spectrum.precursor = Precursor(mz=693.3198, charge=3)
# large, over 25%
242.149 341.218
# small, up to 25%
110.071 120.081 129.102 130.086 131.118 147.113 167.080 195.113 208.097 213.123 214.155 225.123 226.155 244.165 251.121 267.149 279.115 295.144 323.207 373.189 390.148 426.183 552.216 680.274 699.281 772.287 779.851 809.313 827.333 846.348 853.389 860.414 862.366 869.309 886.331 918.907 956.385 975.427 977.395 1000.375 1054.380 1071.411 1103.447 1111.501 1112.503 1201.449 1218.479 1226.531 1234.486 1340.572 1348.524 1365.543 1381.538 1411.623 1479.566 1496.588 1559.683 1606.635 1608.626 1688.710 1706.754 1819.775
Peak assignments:
| m/z | ion |
|---|---|
| 147.113 | y1 +K |
| 244.165 | y2 +P |
| 341.218 | y3 +P |
| 860.414 | y7 |
| 975.427 | y8 +D |
| 1112.503 | y9 +H |
| 1226.531 | y10 +N |
| 1340.572 | y11 +N |
| 1411.623 | y12 +A |
| 779.851 | y13^2 +F |
| 853.389 | y14^2 +F |
| 918.907 | y15^2 +M |
| 242.149 | b2 +LQ |
| 373.189 | b3 +M |
| 129.102 | y1-18 |
| 130.086 | y1-17 |
| 226.155 | y2-18 |
| 323.207 | y3-18 |
| 1688.710 | y14-17 |
| 1819.775 | y15-17 |
| 225.123 | b2-17 |
| 214.155 | a2 |
| 195.113 | int. PP |
| 251.121 | int. MF-28 |
| 267.149 | int. FF-28 |
| 279.115 | int. MF |
| 295.144 | int. FF |
| 426.183 | int. MFF |
| 110.071 | imm(H) |
| 120.081 | imm(F) |
Hits: {"LQMFFANNHDQEFDPPK": 0.99}
Modified residues: none
Elemental formula: C94H132N24O28S
Precursor mass error: +0.6 ppm
Residues whose order the peaks leave open: L1-Q2, Q11-D14

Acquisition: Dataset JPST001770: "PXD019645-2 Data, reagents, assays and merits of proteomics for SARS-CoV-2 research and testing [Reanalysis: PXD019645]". Enzymatic digestion was performed using trypsin. Source instrument: Orbitrap Fusion Lumos.